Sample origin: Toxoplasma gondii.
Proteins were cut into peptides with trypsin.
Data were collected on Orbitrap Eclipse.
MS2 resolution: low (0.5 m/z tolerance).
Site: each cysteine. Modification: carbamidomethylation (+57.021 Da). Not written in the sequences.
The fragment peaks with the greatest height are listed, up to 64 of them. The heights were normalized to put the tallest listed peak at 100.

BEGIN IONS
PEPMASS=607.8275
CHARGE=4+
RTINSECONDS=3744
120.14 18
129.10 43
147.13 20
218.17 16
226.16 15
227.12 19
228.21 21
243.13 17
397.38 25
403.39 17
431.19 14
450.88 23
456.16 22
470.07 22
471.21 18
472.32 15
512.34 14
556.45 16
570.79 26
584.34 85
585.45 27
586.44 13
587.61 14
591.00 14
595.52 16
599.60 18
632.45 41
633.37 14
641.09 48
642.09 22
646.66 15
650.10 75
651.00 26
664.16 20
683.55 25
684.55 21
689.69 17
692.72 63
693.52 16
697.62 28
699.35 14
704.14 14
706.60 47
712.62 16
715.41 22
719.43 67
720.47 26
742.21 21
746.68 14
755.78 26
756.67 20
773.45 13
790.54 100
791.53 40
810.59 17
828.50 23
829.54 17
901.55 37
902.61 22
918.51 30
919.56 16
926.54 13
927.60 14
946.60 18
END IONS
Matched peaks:
y1 +K 147.13
y2 +A 218.17
y4 +NV 431.19
y6 +SN 632.45
y7 +S 719.43
y8 +A 790.54
y9 +Q 918.51
y13++ 689.69
y15++ +EL 810.59
b2 +NK 243.13
b5 +DLL 584.34
b6 +K 712.62
b8++ +PE 470.07
b11++ +LCS 650.10
b12++ +I 706.60
y1-H2O 129.10
y8-NH3 773.45
b2-NH3 226.16
b11-H2O++ 641.09
b12-H2O++ 697.62
b5 isotope 585.45
y6 isotope 633.37
y7 isotope 720.47
y8 isotope 791.53
y9 isotope 919.56
Best candidate: NKDLLKPELCSIVQASSNNVAK
Estimated confidence: 99%
Molecular formula: C103H178N30O35S
Mass error: +0.7 ppm
Source protein: Myosin E (TGME49_239560, A0A125YIV9)
Protein's organism: Toxoplasma gondii
Precursor neutral mass: 2427.281 Da
Order not shown by the fragments: N1-K2, D3-L5, C10-S11, S17-N18, N19-V20